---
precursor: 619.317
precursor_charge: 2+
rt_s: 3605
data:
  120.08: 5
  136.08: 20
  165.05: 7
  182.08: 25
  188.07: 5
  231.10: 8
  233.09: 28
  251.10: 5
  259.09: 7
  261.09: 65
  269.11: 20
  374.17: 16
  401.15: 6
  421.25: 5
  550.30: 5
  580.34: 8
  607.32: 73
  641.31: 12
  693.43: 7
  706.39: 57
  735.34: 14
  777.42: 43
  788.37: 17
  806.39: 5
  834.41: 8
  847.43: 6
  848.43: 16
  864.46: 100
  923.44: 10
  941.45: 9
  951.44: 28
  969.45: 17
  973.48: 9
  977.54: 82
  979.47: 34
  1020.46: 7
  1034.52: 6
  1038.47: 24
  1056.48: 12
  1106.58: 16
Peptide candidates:
1. MELSAVGERVF	99%
Modified residues: none
Molecular formula: C54H88N14O17S
Matched intensity: 60%
Backbone bonds with an ion: 9 of 10
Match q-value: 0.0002
Neutral mass: 1236.619 Da
Stretches of unproven order: V10-F11
Fragment assignments: Imm-F 120.08 | a2 233.09 | b2 261.09 | b3 374.17 | y3 421.25 | y4 550.30 | y5 607.32 | y6 706.39 | y7 777.42 | y8-NH3 847.43 | y8 864.46 | b9 973.48 | y9 977.54 | y10 1106.58
Likely interfering peptide: EEMLRFYSY, charge 2, m/z 619.28; its peaks: y1 182.08 | b2 259.09 | y2 269.11 | y5 735.34 | b6 806.39 | y6 848.43 | b7 969.45 | y7 979.47 | b8 1056.48

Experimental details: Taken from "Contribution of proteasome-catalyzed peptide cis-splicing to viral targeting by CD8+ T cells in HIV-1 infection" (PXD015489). In terms of species, the sample is from Homo sapiens. Sample conditions: strain: C8166; material: T cell line cells; treatment: HIV-1 IIIB infection; extract: HLA class I-bound peptides (W6/32 immunoprecipitation). No protease step here; the peptides were measured undigested. Measured on Orbitrap Fusion Lumos.